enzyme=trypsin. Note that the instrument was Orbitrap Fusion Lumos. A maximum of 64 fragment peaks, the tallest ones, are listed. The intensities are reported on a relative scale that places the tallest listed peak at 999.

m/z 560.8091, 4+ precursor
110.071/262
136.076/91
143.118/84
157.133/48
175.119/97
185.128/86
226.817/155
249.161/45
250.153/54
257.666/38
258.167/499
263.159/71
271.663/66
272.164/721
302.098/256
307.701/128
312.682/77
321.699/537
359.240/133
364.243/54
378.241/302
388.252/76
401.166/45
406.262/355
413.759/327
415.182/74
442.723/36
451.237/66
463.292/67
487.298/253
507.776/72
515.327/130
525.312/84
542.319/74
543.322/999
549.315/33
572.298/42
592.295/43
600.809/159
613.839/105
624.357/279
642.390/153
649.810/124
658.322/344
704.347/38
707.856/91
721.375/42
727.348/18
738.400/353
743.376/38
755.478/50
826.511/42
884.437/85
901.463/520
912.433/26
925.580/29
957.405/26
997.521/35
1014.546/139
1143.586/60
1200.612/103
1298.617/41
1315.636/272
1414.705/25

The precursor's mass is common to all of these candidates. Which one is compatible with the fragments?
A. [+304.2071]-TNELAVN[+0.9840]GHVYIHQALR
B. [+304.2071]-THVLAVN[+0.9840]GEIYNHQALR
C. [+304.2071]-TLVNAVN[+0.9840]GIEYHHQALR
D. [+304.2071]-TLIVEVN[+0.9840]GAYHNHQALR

B
b and y ion matches: 6 for A, 32 for B, 6 for C and 7 for D.

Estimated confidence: 0.99
Identified fragments: 110.071 = imm. H; 136.076 = imm. Y; 157.133 = int. LA-CO; 175.119 = y1; 185.128 = int. LA; 263.159 = b2-H2O++; 272.164 = b2++; 302.098 = int. N[+0.9840]GE; 312.682 = y5++; 321.699 = b3++; 359.240 = y3; 378.241 = b4++; 401.166 = int. VN[+0.9840]GE; 406.262 = b1; 413.759 = b5++; 415.182 = int. N[+0.9840]GEI; 442.723 = y7-NH3++; 451.237 = y7++; 463.292 = b6++; 487.298 = y4; 507.776 = y8++; 515.327 = a2; 525.312 = b2-H2O; 543.322 = b2; 549.315 = b8++; 572.298 = y9++; 592.295 = y10-NH3++; 600.809 = y10++; 613.839 = b9++; 624.357 = y5; 642.390 = b3; 649.810 = y11-NH3++; 658.322 = y11++; 707.856 = y12++; 721.375 = y6-NH3; 738.400 = y6; 743.376 = y13++; 755.478 = b4; 826.511 = b5; 884.437 = y7-NH3; 901.463 = y7; 925.580 = b6; 997.521 = y8-NH3; 1014.546 = y8; 1143.586 = y9; 1200.612 = y10; 1298.617 = y11-NH3; 1315.636 = y11; 1414.705 = y12